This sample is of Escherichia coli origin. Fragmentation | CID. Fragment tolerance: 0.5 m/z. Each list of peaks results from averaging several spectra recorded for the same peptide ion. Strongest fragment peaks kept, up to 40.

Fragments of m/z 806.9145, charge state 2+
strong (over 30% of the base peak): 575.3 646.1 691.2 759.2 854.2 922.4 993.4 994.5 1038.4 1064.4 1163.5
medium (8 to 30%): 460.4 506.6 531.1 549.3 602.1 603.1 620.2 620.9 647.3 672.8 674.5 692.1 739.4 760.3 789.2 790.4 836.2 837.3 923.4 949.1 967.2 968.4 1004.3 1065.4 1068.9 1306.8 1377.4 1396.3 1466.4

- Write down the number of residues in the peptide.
  The peptide has 15 residues.

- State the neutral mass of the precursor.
  It is 1611.814 Da, since (m/z − 1.00728) × 2 gives that value.

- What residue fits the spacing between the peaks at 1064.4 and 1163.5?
  With a residue mass of 99.1, valine (V) matches the gap of 99.1.

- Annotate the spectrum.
  531.1 = b5-H2O; 549.3 = b5; 575.3 = y5; 602.1 = b6-H2O; 603.1 = b6-NH3; 620.2 = b6; 646.1 = y6; 691.2 = b7; 692.1 = b7 iso1; 759.2 = y7; 760.3 = y7 iso1; 836.2 = b8-H2O; 854.2 = b8; 922.4 = y8; 923.4 = y8 iso1; 967.2 = b9; 993.4 = y9; 994.5 = y9 iso1; 1038.4 = b10; 1064.4 = y10; 1065.4 = y10 iso1; 1163.5 = y11; 1377.4 = b13-H2O; 1466.4 = b14

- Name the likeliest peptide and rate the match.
  ASYQVAAYLADEIAK (99%)

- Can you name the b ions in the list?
  b5, b6, b7, b8, b9, b10 and b14.

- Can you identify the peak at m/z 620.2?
  The ion b6 gives the peak at m/z 620.2; it corresponds to the first 6 residues (ASYQVA), charge 1+.